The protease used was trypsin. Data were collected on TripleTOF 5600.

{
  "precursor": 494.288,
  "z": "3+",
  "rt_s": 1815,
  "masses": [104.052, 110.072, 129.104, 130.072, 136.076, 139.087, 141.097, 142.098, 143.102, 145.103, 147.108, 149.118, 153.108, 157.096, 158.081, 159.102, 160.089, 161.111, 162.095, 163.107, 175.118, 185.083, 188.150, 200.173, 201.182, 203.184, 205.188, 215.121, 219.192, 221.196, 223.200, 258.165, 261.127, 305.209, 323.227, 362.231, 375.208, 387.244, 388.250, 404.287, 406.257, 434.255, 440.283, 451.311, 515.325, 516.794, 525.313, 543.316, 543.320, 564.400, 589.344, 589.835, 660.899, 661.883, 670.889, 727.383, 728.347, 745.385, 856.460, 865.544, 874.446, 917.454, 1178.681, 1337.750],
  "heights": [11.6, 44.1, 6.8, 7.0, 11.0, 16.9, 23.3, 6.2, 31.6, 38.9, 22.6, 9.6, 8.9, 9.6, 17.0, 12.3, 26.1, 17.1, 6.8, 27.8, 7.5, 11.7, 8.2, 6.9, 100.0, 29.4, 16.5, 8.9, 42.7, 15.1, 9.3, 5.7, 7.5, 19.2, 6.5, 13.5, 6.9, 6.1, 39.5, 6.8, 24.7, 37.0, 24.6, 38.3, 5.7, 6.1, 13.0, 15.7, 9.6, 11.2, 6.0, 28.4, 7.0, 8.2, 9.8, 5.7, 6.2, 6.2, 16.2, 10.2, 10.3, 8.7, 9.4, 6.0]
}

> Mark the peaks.
451.311 = y(1); 564.400 = y(2); 406.257 = b(1); 543.320 = b(2); 917.454 = b(5); 525.313 = b(2)-H2O; 515.325 = a(2); 104.052 = imm. M; 110.072 = imm. H; 305.209 = whole tag

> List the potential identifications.
(itraq8)-THMQDLK(itraq8)
Confidence: strong, 85%

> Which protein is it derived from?
Septin-4 (SEPTIN4, O43236), residues 390 to 396; the same sequence is also encoded elsewhere (other genes: 1).

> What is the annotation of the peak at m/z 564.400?
The signal at m/z 564.400 is annotated y(2): the last 2 residues (LK), charge 1+.

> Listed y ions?
y1 and y2.

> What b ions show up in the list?
b1, b2 and b5.